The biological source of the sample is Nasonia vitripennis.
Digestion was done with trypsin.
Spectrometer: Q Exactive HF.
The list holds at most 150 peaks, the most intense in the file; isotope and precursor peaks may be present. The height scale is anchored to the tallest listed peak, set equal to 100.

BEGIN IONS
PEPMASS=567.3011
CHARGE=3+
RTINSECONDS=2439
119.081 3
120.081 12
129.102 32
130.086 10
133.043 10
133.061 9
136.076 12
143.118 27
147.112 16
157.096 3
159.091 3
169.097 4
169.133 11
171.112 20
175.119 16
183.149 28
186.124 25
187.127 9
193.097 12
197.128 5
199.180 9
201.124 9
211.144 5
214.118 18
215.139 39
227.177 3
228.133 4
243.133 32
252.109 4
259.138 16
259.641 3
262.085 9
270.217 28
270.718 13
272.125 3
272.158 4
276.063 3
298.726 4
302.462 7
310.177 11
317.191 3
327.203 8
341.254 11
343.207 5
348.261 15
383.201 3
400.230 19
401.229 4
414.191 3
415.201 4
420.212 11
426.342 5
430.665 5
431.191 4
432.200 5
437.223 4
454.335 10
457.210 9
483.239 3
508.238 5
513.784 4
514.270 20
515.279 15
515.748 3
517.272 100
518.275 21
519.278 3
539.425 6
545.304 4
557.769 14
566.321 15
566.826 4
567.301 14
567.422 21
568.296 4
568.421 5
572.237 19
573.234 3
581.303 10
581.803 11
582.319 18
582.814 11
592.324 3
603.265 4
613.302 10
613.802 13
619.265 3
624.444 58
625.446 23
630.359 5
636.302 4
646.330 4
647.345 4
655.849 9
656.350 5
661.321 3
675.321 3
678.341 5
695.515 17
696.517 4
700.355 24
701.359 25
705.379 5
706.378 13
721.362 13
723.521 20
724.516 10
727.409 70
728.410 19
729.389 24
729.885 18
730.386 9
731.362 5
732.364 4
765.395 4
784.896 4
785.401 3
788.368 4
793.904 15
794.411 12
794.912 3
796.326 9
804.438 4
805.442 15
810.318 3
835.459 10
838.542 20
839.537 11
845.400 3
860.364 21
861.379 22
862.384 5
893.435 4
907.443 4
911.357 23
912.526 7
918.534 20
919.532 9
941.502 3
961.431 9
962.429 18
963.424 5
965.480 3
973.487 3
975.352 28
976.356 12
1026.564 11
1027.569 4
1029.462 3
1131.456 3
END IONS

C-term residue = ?
The residue is arginine (R).

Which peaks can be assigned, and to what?
175.119 → y1 +R
420.212 → y4 +SAS
517.272 → y5 +P
259.138 → y5++
630.359 → y6 +L
727.409 → y7 +P
912.526 → y9 +GK
1026.564 → y10 +N
513.784 → y10++
582.319 → y11++ +H
655.849 → y12++ +F
729.389 → y13++ +F
793.904 → y14++ +E
243.133 → b2 +IE
788.368 → b6
845.400 → b7 +G
973.487 → b8 +K
592.324 → b10++ +PL
647.345 → y12-NH3++
784.896 → y14-H2O++
414.191 → b7-H2O++
215.139 → a2
567.301 → precursor+++
432.200 → internal FFH
437.223 → internal HNGK
120.081 → imm. F
259.641 → y5++ M+1
518.275 → y5 M+1
519.278 → y5 M+2
656.350 → y12++ M+1
728.410 → y7 M+1
729.885 → y13++ M+1
730.386 → y13++ M+2
785.401 → y14-H2O++ M+1
794.411 → y14++ M+1
794.912 → y14++ M+2
1027.569 → y10 M+1

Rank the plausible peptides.
- IEFFHNGKPLPSASR - confident